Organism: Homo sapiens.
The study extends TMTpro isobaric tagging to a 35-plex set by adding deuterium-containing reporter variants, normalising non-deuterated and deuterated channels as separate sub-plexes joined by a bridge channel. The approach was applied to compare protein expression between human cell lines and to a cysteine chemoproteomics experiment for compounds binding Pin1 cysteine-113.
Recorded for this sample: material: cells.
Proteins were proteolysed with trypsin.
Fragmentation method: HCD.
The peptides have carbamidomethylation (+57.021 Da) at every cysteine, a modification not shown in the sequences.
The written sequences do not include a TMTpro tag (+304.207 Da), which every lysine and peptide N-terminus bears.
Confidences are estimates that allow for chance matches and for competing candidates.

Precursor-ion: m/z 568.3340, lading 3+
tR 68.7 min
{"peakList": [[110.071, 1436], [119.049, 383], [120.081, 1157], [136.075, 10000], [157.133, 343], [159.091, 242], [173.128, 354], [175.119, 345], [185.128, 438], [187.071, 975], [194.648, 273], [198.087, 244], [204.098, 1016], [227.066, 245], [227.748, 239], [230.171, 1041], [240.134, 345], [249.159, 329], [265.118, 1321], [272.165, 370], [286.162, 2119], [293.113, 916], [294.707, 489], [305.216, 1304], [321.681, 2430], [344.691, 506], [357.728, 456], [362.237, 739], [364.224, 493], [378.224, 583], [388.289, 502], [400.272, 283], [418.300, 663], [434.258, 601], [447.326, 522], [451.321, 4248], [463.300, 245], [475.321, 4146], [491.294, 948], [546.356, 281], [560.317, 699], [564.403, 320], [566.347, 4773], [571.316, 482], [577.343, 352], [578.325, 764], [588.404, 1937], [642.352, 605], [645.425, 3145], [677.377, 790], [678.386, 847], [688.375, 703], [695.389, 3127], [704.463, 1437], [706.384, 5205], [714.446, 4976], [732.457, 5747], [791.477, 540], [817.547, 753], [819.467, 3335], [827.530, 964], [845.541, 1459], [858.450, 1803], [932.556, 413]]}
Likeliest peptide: GLLGSIYEDK, almost certain, 99%
Mods: only the fixed ones
Elemental formula: C65[13C]14H129N13[15N]4O23
Intensity explained: 61%
Backbone bonds with an ion: 9 of 9
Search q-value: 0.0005
Protein's organism: Homo sapiens
Neutral mass: 1701.980 Da
Order not fixed by the main ion series: none
Ions assigned:
ion	m/z
y1	451.321
y2	566.347
y3	695.389
y4	858.450
b1	362.237
b2	475.321
b3	588.404
b4	645.425
b5	732.457
b6	845.541
y3-H2O	677.377
b5-H2O	714.446
b6-H2O	827.530
a2	447.326
a5	704.463
a6	817.547
int YE-CO	265.118
int YE	293.113
immonium Y	136.075
intact tag	305.216